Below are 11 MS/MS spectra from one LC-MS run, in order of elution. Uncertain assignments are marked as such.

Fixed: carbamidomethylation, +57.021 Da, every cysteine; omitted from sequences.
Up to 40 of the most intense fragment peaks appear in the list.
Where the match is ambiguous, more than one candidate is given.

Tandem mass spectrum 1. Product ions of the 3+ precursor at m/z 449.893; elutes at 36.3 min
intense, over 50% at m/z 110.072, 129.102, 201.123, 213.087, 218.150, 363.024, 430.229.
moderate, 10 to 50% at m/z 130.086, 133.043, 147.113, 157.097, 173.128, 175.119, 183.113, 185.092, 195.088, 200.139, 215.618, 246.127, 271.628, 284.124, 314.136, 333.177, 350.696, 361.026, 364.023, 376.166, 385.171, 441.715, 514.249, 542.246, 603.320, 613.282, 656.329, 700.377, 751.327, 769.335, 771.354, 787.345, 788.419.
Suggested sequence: EVGHHASSIPDAK
Assignment confidence: probable, 90%
Fragment assignments: y1 = 147.113; y2 = 218.150; y3 = 333.177; y4 = 430.229; y4^2 = 215.618; y8 = 788.419; y1-H2O = 129.102; y1-NH3 = 130.086; y2-H2O = 200.139; b5-H2O = 542.246; b5-H2O^2 = 271.628; b6-H2O = 613.282; b8-H2O = 787.345; a2 = 201.123; int PDA = 284.124; Imm-H = 110.072

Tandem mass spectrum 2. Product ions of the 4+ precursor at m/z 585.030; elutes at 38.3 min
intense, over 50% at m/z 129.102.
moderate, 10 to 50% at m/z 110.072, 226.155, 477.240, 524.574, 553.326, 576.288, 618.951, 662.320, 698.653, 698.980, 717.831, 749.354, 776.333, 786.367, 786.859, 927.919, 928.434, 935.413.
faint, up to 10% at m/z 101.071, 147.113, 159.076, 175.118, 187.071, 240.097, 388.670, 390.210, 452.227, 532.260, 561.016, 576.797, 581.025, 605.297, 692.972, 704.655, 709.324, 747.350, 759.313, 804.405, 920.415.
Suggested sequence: PKQEPWHGENAKGESGQSTNR
Assignment confidence: confident, 99%
Fragment assignments: y1 = 175.118; y3 = 390.210; y4 = 477.240; y5 = 605.297; y6 = 662.320; y7 = 749.354; y9 = 935.413; y10^2 = 532.260; y14^2 = 717.831; y15^2 = 786.367; y15^3 = 524.574; y17^2 = 927.919; y17^3 = 618.951; y19^3 = 704.655; y20^3 = 747.350; b2 = 226.155; b7^2 = 452.227; y14-NH3^2 = 709.324; int GE-CO = 159.076; int GE = 187.071; Imm-Q = 101.071; Imm-H = 110.072

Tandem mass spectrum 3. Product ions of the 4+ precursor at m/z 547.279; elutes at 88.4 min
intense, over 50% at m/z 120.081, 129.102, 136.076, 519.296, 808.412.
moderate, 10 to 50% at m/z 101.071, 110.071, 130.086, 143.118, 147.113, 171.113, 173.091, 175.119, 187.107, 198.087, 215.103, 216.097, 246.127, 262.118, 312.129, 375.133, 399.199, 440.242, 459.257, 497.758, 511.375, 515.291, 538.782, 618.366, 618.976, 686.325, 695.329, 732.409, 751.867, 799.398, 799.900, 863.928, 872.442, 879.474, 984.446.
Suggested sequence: LGGSQQLLNYKQEGRDHDK
Assignment confidence: probable, 90%
Fragment assignments: y1 = 147.113; y3 = 399.199; y8 = 984.446; y11^2 = 695.329; y12^2 = 751.867; y13^2 = 808.412; y14^2 = 872.442; b2 = 171.113; y1-H2O = 129.102; y1-NH3 = 130.086; y11-H2O^2 = 686.325; y13-NH3^2 = 799.900; y14-NH3^2 = 863.928; a2 = 143.118; int SQ-H2O = 198.087; int SQ = 216.097; int LNYK = 519.296; Imm-Q = 101.071; Imm-H = 110.071; Imm-Y = 136.076

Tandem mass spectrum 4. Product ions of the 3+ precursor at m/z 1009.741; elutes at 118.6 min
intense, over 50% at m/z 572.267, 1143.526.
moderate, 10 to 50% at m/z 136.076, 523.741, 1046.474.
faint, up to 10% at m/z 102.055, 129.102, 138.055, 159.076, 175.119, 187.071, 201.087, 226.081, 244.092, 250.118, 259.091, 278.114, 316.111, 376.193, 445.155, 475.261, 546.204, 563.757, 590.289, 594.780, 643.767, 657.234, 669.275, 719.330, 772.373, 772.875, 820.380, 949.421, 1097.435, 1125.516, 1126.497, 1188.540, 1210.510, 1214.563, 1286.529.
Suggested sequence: GEEETENN[+0.9840]DSETAENYAPPETEDVSNR
Assignment confidence: unlikely, 35%
Alternative assignments: GEEETENNDSETAEN[+0.9840]YAPPETEDVSNR [unlikely, 35%]; GEEETEN[+0.9840]NDSETAENYAPPETEDVSNR [unlikely, 30%]
Too few site-determining ions to place the modification firmly.
Fragment assignments for the first candidate: y1 = 175.119; y3 = 376.193; y4 = 475.261; y5 = 590.289; y6 = 719.330; y7 = 820.380; y8 = 949.421; y9 = 1046.474; y9^2 = 523.741; y10 = 1143.526; y10^2 = 572.267; y11 = 1214.563; b2 = 187.071; b3 = 316.111; b4 = 445.155; b5 = 546.204; y10-H2O = 1125.516; y10-NH3 = 1126.497; y10-NH3^2 = 563.757; b6-H2O = 657.234; a2 = 159.076; int AE = 201.087; int EN-H2O = 226.081; int EN = 244.092; int NY-CO = 250.118; int EE = 259.091; int NY = 278.114; int PPETED = 669.275; Imm-E = 102.055; Imm-Y = 136.076

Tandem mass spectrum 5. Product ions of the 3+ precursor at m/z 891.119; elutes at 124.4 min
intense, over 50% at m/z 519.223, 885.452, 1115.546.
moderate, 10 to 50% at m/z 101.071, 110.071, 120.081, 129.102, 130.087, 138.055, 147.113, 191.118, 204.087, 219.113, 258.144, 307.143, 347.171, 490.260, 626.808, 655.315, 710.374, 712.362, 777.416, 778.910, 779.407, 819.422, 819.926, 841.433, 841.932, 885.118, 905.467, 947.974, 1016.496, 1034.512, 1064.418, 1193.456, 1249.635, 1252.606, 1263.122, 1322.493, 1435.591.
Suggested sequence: SNTEERLWVHGLSKEQTSVSGAQK
Assignment confidence: probable, 90%
Fragment assignments: y1 = 147.113; y5 = 490.260; y8 = 777.416; y9 = 905.467; y10 = 1034.512; y12 = 1249.635; y14^2 = 710.374; y15^2 = 778.910; b9 = 1115.546; b10 = 1252.606; b10^2 = 626.808; b11^2 = 655.315; b14^2 = 819.422; b16^2 = 947.974; b23^2 = 1263.122; y1-H2O = 129.102; y1-NH3 = 130.087; y2-NH3 = 258.144; y16-NH3^2 = 819.926; parent-H2O^3 = 885.118; parent-NH3^3 = 885.452; Imm-Q = 101.071; Imm-H = 110.071; y15^2 13C = 779.407

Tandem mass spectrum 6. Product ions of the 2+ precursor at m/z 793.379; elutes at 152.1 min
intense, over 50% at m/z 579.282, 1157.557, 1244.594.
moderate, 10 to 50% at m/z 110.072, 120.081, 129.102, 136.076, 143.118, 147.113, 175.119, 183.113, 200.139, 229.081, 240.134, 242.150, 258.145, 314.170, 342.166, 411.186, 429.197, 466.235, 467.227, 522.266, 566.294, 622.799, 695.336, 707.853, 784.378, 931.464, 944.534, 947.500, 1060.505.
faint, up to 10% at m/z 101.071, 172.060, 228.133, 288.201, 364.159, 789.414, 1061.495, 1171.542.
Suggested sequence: [+43.0058]-QGLSPEHVEVYER
Assignment confidence: probable, 90%
Fragment assignments: y1 = 175.119; y3 = 467.227; y4 = 566.294; y5 = 695.336; y7 = 931.464; y7^2 = 466.235; y8 = 1060.505; y9 = 1157.557; y9^2 = 579.282; y10 = 1244.594; y10^2 = 622.799; y12^2 = 707.853; parent-H2O^2 = 784.378; int GLS-H2O = 240.134; int GLS = 258.145; int PEH = 364.159; Imm-Q = 101.071; Imm-H = 110.072; Imm-Y = 136.076

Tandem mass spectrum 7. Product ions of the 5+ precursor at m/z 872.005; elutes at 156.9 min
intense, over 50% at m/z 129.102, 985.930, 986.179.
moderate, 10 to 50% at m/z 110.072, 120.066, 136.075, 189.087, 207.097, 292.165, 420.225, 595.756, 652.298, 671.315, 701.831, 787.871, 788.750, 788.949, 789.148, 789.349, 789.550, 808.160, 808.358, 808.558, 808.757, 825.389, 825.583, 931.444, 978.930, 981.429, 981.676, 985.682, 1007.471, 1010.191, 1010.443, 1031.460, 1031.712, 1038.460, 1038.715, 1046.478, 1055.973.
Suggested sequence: YKQESSESHNIVITEHEVAQDDHLTQQYN[+0.9840]EDRNPIST
Assignment confidence: likely, 75%
Alternative assignments: YKQESSESHNIVITEHEVAQDDHLTQQYNEDRN[+0.9840]PIST [unlikely, 10%]
Too few site-determining ions to place the modification firmly.
Fragment assignments for the first candidate: y1 = 120.066; y2 = 207.097; y8 = 931.444; y9 = 1046.478; b2 = 292.165; b3 = 420.225; b10^2 = 595.756; b11^2 = 652.298; b12^2 = 701.831; b17^3 = 671.315; y2-H2O = 189.087; Imm-H = 110.072; Imm-Y = 136.075

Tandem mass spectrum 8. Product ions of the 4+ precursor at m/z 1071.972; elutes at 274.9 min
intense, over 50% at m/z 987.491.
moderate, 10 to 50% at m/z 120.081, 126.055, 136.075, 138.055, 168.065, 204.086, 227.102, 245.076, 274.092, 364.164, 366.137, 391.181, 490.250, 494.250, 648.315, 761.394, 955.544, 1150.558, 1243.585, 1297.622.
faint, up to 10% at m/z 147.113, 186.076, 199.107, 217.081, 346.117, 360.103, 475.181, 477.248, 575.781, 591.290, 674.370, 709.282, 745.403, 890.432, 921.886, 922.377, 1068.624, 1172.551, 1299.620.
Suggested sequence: DEDENSPCAHEALLDEDTLFCQGLEVFYPELGNIGCK
Assignment confidence: probable, 90%
Fragment assignments: y1 = 147.113; y3 = 364.164; y4 = 477.248; y5 = 591.290; y6 = 648.315; y7 = 761.394; y8 = 890.432; y9 = 987.491; y9^2 = 494.250; y10 = 1150.558; y10^2 = 575.781; y11 = 1297.622; b2 = 245.076; b3 = 360.103; a2 = 217.081; int PE-CO = 199.107; int PE = 227.102; int CQG = 346.117; Imm-F = 120.081; Imm-Y = 136.075

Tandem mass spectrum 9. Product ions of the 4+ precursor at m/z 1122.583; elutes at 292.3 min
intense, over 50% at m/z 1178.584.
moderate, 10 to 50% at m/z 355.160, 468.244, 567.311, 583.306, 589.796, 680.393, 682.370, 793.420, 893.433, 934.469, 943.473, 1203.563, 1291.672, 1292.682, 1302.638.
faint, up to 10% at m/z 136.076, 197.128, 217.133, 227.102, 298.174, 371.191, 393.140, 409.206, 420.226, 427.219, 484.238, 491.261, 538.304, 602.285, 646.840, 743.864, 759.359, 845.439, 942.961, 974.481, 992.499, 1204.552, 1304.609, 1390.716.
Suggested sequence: STVHISSVYNDVPVTEGVVYIEQLPEQIVIPFTDQVACLK
Assignment confidence: probable, 90%
Fragment assignments: y3 = 420.226; y4 = 491.261; y8 = 934.469; y10 = 1178.584; y10^2 = 589.796; y11 = 1291.672; y12 = 1390.716; b5 = 538.304; b9 = 974.481; b11 = 1203.563; b11^2 = 602.285; b12 = 1302.638; b17^2 = 893.433; b18^2 = 942.961; b19^2 = 992.499; b8-H2O = 793.420; int VP = 197.128; int PE = 227.102; int PVT = 298.174; int PEQ = 355.160; int IEQ = 371.191; int YND = 393.140; int PVTE = 427.219; int EQLP = 468.244; int PVTEG = 484.238; int PEQIV = 567.311; int PVTEGV = 583.306; int PEQIVI = 680.393; Imm-Y = 136.076; y11 13C = 1292.682

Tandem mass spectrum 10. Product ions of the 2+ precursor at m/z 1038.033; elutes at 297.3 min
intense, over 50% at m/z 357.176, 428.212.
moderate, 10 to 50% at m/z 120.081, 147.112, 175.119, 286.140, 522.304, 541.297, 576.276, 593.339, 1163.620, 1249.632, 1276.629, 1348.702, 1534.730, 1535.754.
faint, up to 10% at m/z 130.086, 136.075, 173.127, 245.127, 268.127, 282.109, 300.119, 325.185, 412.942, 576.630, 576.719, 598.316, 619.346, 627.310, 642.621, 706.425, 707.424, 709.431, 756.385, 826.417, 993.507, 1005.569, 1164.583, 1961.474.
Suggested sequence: [+42.0106]-ATAAALGEVEDEGLLASLFR
Assignment confidence: confident, 99%
Fragment assignments: y1 = 175.119; y4 = 522.304; y5 = 593.339; y6 = 706.425; y9 = 1005.569; y11 = 1249.632; y12 = 1348.702; b3 = 286.140; b4 = 357.176; b5 = 428.212; b6 = 541.297; b7 = 598.316; b9 = 826.417; b3-H2O = 268.127; b16-H2O = 1535.754; Imm-F = 120.081

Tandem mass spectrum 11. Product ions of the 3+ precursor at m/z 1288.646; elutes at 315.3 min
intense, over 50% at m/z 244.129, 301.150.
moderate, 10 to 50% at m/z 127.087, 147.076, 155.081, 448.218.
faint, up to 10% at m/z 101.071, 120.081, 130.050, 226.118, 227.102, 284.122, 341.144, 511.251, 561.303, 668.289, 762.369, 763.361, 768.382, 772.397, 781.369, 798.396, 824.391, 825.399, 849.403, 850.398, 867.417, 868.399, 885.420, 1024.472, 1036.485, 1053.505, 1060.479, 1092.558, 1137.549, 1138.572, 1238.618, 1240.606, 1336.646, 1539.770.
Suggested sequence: SSLGPENLSPAPWSLGDFEQLVTSLTLHDPNIFGPQ
Assignment confidence: probable, 90%
Fragment assignments: y1 = 147.076; y2 = 244.129; y3 = 301.150; y4 = 448.218; y5 = 561.303; y7 = 772.397; y9 = 1024.472; y10 = 1137.549; y11 = 1238.618; y14 = 1539.770; b8 = 798.396; b9 = 885.420; b11 = 1053.505; b13 = 1336.646; y1-NH3 = 130.050; y2-H2O = 226.118; y2-NH3 = 227.102; y3-NH3 = 284.122; b7-NH3 = 668.289; b8-NH3 = 781.369; b9-H2O = 867.417; b9-NH3 = 868.399; b11-NH3 = 1036.485; int GP-CO = 127.087; int GP = 155.081; int PEN = 341.144; Imm-Q = 101.071; Imm-F = 120.081

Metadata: The material is from Homo sapiens. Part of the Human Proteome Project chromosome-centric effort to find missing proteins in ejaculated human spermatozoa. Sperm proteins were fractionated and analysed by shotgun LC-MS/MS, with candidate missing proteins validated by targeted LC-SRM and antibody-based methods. Recorded for this sample: material: ejaculated spermatozoa. Fragmentation used: HCD.